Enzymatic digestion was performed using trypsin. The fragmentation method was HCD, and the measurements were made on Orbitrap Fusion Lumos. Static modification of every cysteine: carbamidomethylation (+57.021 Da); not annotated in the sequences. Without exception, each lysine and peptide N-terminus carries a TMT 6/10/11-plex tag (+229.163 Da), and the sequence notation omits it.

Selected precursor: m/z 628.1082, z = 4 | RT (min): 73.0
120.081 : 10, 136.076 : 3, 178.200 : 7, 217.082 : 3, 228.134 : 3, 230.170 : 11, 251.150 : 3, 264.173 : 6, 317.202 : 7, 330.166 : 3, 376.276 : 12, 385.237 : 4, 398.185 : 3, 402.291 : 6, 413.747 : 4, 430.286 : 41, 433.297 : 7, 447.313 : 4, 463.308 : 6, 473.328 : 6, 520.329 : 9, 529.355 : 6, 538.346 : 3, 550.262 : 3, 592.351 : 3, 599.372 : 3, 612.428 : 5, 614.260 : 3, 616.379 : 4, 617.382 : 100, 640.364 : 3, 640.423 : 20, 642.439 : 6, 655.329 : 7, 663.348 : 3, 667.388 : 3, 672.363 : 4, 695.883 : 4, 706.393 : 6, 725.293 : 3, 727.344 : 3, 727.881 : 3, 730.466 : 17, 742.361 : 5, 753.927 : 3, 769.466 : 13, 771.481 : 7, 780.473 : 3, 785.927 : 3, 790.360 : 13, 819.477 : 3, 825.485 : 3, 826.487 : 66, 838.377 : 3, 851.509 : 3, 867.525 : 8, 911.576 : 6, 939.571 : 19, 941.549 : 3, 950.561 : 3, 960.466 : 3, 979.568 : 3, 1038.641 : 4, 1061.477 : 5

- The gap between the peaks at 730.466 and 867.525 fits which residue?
  Measured gap 137.059 versus residue mass 137.059: a match to histidine (H).

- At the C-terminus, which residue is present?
  Lysine, K.

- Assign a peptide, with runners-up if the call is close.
    SIPLEGLVQSELM(+15.99)HLPSGK: 99%

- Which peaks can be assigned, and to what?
  376.276 is y1 | 433.297 is y2 | 520.329 is y3 | 617.382 is y4 | 730.466 is y5 | 867.525 is y6 | 672.363 is y10^2 | 785.927 is y12^2 | 317.202 is b1 | 430.286 is b2 | 640.423 is b4 | 769.466 is b5 | 826.487 is b6 | 939.571 is b7 | 1038.641 is b8 | 599.372 is y4-H2O | 950.561 is y7-CH4SO | 640.364 is y10-CH4SO^2 | 727.881 is y11-NH3^2 | 753.927 is y12-CH4SO^2 | 402.291 is a2 | 612.428 is a4 | 911.576 is a7 | 217.082 is internal SE | 228.134 is internal VQ | 251.150 is internal HL | 330.166 is internal SEL | 398.185 is internal LM(+15.99)H | 230.170 is whole tag